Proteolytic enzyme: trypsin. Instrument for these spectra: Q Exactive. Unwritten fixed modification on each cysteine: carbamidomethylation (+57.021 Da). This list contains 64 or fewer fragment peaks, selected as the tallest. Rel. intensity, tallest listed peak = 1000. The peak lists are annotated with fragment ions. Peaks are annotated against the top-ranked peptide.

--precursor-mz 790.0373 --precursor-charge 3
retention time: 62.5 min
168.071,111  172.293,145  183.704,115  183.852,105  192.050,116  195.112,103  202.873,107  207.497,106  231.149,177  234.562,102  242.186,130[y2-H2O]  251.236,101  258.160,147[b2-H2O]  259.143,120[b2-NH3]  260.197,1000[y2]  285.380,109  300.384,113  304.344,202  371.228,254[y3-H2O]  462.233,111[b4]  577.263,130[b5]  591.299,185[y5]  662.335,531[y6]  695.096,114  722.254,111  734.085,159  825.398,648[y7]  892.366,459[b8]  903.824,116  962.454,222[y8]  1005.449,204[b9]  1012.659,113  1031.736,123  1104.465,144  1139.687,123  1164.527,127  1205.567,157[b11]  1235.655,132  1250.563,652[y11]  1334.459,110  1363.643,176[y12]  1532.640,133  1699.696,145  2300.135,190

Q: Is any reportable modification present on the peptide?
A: No, nothing to report.

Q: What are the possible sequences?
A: KFADDGEELLSSNHYASDEIK
Estimated confidence: 0.99

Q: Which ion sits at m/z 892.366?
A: For m/z 892.366, the assignment is b8: the first 8 residues (KFADDGEE), charge 1+.